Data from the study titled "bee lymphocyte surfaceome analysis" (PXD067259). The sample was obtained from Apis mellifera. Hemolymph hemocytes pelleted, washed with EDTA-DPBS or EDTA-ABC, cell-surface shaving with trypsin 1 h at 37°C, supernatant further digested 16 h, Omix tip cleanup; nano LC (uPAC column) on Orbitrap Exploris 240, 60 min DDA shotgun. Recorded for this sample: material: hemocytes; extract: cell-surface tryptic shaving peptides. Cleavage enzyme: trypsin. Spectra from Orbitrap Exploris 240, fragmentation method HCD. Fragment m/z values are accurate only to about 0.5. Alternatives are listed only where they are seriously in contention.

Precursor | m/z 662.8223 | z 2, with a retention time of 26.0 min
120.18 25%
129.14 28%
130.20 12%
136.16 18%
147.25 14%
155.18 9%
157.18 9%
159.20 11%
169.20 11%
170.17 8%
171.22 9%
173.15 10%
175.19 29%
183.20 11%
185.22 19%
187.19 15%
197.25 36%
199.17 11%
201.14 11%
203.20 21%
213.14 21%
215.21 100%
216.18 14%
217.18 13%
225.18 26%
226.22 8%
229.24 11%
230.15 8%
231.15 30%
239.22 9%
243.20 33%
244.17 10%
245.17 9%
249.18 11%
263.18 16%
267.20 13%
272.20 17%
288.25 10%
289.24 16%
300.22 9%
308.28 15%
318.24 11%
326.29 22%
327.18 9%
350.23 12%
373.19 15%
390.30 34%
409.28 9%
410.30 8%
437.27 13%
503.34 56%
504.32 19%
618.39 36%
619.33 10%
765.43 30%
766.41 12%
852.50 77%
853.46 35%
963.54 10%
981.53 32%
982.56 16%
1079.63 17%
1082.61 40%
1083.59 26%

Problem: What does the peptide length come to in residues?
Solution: 11 residues in total.

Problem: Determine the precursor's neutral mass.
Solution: 1323.630 Da, which is the difference m/z − 1.00728 multiplied by 2.

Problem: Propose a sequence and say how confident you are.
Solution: {"ELTESFDITNR": "confident, 99%"}

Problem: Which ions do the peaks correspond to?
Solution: 215.21 = a_2 | 852.50 = y_7 | 503.34 = y_4 | 1082.61 = y_9 | 618.39 = y_5 | 853.46 = y_7 iso1 | 390.30 = y_3 | 243.20 = b_2 | 981.53 = y_8 | 765.43 = y_6 | 175.19 = y_1 | 1083.59 = y_9 iso1 | 225.18 = b_2-H2O | 120.18 = immonium F | 326.29 = b_3-H2O | 504.32 = y_4 iso1 | 272.20 = y_2-NH3 | 289.24 = y_2 | 982.56 = y_8 iso1 | 766.41 = y_6 iso1 | 619.33 = y_5 iso1 | 963.54 = y_8-H2O | 157.18 = y_1-H2O

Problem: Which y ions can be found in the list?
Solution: y1, y2, y3, y4, y5, y6, y7, y8 and y9.

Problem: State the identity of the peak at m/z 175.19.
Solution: You are looking at y_1 at m/z 175.19, which corresponds to the last residue (R), charge 1+.

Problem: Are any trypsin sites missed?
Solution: No.

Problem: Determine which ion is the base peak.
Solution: m/z 215.21 is identified as a_2, representing the first 2 residues (EL), charge 1+, minus CO.